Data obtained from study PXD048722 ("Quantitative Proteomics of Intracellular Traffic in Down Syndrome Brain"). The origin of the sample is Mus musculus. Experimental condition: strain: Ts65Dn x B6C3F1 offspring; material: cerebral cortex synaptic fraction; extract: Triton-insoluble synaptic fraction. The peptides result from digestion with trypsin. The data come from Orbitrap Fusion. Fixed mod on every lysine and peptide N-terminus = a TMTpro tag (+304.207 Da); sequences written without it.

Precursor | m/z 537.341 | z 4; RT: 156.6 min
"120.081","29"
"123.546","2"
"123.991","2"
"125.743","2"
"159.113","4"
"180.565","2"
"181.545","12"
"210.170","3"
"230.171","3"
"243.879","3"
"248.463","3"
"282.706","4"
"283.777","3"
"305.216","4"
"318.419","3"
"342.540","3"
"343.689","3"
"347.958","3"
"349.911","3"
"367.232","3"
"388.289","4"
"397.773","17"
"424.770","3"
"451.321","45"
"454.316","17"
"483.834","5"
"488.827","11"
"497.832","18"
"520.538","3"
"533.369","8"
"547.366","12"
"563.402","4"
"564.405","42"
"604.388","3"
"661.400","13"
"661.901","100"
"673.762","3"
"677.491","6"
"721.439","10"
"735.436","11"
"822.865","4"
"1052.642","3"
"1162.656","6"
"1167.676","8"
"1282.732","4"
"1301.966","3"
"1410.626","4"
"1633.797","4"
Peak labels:
- y(1) +K, 451.32
- y(2) +I, 564.41
- y(2)²⁺, 282.71
- y(3) +I, 677.49
- b(2)²⁺ +GK, 397.77
- b(3)²⁺ +I, 454.32
- b(4)²⁺ +S, 497.83
- b(5)²⁺ +V, 547.37
- b(6)²⁺ +N, 604.39
- b(7)²⁺ +D, 661.90
- b(8)²⁺ +F, 735.44
- b(4)-H2O²⁺, 488.83
- imm(F), 120.08
- tag ion, 305.22
Peptide candidates:
1. GKISVNDFIIK | 99%
Modified residues: only the fixed ones | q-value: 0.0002 | Protein match: Dihydrolipoyllysine-residue acetyltransferase component of pyruvate dehydrogenase complex, mitochondrial (Dlat, Q8BMF4) | Position in protein: 467-477 | Stretches of unproven order: G1-K2